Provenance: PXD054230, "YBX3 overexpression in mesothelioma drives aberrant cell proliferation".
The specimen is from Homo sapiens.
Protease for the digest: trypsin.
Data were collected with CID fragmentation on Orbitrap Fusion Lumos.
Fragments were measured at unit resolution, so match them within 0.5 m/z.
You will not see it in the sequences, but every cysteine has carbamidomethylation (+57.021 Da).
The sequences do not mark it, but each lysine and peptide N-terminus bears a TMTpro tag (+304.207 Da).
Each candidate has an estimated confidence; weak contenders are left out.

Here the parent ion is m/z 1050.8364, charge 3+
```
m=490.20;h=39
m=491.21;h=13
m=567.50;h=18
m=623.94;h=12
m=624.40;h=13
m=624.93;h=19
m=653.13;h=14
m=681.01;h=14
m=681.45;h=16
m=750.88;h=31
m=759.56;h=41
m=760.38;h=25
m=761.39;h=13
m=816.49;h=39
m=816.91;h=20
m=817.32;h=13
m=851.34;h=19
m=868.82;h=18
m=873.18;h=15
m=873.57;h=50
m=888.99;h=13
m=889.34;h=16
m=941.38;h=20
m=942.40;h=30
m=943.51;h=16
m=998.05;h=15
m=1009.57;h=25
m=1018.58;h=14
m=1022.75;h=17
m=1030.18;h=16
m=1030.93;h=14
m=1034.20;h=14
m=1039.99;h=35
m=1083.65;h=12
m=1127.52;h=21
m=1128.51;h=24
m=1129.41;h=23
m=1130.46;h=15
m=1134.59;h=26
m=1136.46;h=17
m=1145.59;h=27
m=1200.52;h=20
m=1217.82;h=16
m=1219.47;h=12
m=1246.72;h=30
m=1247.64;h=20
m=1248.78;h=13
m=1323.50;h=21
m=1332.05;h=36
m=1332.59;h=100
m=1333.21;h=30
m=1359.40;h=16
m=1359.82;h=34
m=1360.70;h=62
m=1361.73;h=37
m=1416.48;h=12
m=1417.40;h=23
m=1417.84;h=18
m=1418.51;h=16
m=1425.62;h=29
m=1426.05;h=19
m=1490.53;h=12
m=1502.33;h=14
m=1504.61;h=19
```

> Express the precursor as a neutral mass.
The m/z less the proton mass (1.00728), all multiplied by 3, is 3149.487 Da.

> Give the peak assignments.
m/z 490.20: y_3
m/z 941.38: y_6
m/z 1127.52: y_8
m/z 1009.57: y_17++
m/z 759.56: b_4
m/z 873.57: b_5
m/z 1246.72: b_8
m/z 1359.82: b_9
m/z 868.82: b_13++
m/z 491.21: y_3 iso1
m/z 760.38: b_4 iso1
m/z 1247.64: b_8 iso1

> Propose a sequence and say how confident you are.
* VIEINPYLLGTMSGCAADCQYWER	99%

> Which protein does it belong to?
Proteasome subunit beta type-8 (PSMB8, P28062), residues 106 to 129.

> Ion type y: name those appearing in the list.
y3, y6, y8 and y17.